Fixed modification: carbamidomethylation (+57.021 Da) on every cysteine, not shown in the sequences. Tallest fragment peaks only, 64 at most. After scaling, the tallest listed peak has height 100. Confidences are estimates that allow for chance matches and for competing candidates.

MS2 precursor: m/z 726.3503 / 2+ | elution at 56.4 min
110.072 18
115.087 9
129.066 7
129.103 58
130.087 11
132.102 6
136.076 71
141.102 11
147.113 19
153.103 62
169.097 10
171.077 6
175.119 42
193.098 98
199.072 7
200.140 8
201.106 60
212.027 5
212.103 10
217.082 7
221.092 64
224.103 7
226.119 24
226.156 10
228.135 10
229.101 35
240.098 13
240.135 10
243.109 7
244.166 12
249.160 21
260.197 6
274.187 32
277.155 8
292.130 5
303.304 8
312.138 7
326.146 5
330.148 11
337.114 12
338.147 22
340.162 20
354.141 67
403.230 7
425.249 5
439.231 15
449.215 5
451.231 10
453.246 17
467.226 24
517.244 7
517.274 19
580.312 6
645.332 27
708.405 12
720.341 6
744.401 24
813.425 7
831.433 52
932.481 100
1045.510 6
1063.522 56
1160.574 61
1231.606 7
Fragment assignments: 175.119 y(1) +R, 274.187 y(2) +V, 403.230 y(3) +E, 517.274 y(4) +N, 645.332 y(5) +Q, 744.401 y(6) +V, 831.433 y(7) +S, 932.481 y(8) +T, 1063.522 y(9) +M, 1160.574 y(10) +P, 1231.606 y(11) +A, 221.092 b(2) +GY, 292.130 b(3) +A, 813.425 y(7)-H2O, 1045.510 y(9)-H2O, 193.098 a(2), 141.102 internal AP-CO, 169.097 internal AP, 200.140 internal VQ-CO, 201.106 internal PM-CO, 228.135 internal VQ, 229.101 internal PM, 243.109 internal QN, 312.138 internal PMT-H2O, 330.148 internal PMT, 136.076 imm Y
Match: GYAPMTSVQNEVR [very high]
Modified residues: none
Calculated monoisotopic mass: 1450.6875 Da
Precursor mass error: -1.0 ppm
Matched intensity: 59%
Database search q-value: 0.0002
Measured neutral mass: 1450.686 Da

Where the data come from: The biological source of the sample is Mus musculus. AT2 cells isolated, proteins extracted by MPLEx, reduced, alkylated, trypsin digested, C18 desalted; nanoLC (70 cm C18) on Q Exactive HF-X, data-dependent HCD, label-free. Proteins were subjected to digestion with trypsin. Fragmentation technique: HCD.